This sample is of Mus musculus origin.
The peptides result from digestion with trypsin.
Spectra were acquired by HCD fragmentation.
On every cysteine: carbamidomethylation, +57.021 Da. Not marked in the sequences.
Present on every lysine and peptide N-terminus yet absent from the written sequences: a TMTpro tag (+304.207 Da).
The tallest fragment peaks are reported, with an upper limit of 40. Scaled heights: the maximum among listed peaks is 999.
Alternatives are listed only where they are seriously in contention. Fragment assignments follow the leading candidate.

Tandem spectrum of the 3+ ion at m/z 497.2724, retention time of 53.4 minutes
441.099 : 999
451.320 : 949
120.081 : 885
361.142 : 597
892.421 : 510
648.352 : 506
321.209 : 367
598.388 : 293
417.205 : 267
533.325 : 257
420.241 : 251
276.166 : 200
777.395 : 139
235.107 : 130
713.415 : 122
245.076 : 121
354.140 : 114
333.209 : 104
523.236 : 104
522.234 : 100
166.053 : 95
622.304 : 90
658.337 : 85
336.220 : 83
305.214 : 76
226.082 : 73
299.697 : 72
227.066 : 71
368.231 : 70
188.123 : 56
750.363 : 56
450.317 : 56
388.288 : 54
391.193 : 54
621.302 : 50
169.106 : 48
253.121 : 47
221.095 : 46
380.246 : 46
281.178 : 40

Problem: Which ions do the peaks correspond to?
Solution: y1 +K 451.320, y2 +F 598.388, y2^2+ 299.697, y3 +D 713.415, b1 +D 420.241, b2 +I 533.325, b3 +D 648.352, b4 +E 777.395, b5 +D 892.421, internal DE-18 227.066, internal DE 245.076, F immonium 120.081, whole tag 305.214

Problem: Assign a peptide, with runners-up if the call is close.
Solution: DIDEDFK, probability 0.99

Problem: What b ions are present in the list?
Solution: b1, b2, b3, b4 and b5.

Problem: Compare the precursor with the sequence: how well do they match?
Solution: Taking 497.2725 as the calculated m/z, the error equals -0.2 ppm.

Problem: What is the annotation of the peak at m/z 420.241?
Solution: Ion: b1. m/z: 420.241. Corresponds to the first residue (D), charge 1+.